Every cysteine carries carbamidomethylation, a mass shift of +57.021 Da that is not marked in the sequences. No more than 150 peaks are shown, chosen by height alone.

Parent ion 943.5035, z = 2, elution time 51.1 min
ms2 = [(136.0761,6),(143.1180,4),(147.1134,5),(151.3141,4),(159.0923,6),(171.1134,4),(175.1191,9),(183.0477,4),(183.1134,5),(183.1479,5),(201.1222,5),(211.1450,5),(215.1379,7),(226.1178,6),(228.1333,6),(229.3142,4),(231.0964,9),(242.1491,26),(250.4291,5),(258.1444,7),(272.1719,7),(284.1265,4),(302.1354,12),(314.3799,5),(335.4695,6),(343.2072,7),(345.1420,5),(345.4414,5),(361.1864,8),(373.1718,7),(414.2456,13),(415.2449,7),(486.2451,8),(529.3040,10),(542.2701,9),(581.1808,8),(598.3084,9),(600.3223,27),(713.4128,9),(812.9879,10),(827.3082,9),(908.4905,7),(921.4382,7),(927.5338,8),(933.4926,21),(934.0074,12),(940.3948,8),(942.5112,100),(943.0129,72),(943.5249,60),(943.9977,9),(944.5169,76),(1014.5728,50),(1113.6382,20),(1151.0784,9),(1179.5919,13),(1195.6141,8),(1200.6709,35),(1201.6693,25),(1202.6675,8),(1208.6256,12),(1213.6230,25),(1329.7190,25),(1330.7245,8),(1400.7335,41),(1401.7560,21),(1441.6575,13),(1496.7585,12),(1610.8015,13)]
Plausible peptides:
1. LDSGLAESVSTLIWAAPR 95%
Chemical formula: C84H136N22O27
Theoretical neutral mass: 1884.9945 Da
Precursor mass error: -1.1 ppm
Bonds covered: 13 of 17
Organism: Homo sapiens
Residues the ladder does not order: L1-G4, T11-L12
Fragment assignments: 143.1180 is internal GL-CO | 159.0923 is Imm-W | 171.1134 is internal GL | 175.1191 is y1 | 201.1222 is a2 | 215.1379 is internal TL | 242.1491 is internal GLA | 258.1444 is internal SGL | 272.1719 is y2 | 343.2072 is y3 | 373.1718 is b4 | 414.2456 is y4 | 415.2449 is y4 13C | 600.3223 is y5 | 713.4128 is y6 | 927.5338 is y8 | 1014.5728 is y9 | 1113.6382 is y10 | 1200.6709 is y11 | 1201.6693 is y11 13C | 1202.6675 is y11 13C2 | 1329.7190 is y12 | 1330.7245 is y12 13C | 1400.7335 is y13

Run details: The sample material stems from Homo sapiens. The fragments were produced by HCD.